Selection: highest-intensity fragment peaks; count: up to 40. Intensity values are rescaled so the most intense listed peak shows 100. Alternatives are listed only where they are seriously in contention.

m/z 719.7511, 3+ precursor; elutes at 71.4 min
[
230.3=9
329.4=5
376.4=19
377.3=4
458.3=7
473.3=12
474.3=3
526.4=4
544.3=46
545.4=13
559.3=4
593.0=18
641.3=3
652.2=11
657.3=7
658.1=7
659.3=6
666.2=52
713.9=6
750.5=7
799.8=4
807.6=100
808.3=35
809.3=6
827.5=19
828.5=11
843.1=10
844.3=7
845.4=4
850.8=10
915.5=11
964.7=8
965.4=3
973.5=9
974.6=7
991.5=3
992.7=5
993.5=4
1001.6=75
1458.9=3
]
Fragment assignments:
  329.4 b1+
  376.4 y1+
  377.3 y1+ 13C
  458.3 b2+
  473.3 y2+
  474.3 y2+ 13C
  526.4 y3-H2O+
  544.3 y3+
  545.4 y3+ 13C
  559.3 b3+
  593.0 y7++
  666.2 b8++
  799.8 y11++
  807.6 b11++
  827.5 y6+
  828.5 y6+ 13C
  843.1 b12++
  850.8 y12++
  973.5 b7+
  974.6 b7+ 13C
Peptide candidates:
  [TMT6plex]-VETVGEEK[TMT6plex]PADAPK[TMT6plex]: 99%
Chemical formula: C87[13C]12H164N19[15N]3O30 | Monoisotopic mass: 2156.2297 Da | Matched intensity: 62% | Bonds covered: 8 of 13 | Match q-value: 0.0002 | Source protein: RING-type domain-containing protein (PAPYR_8103, A0ABQ8UDV8) | Location: 229-242 | Residues whose order the peaks leave open: V4-E7, P9-D11

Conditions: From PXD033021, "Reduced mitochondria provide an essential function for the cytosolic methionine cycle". Sample: Paratrimastix pyriformis. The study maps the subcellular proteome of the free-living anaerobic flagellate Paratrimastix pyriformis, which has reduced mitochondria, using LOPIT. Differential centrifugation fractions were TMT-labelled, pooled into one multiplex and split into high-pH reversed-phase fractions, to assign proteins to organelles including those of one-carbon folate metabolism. Experimental condition: material: cells; tmt channels: differential centrifugation subcellular fractions (LOPIT). Proteins were digested with trypsin. Acquisition details: instrument Orbitrap Fusion, fragmentation CID. Fragment tolerance: 0.5 m/z.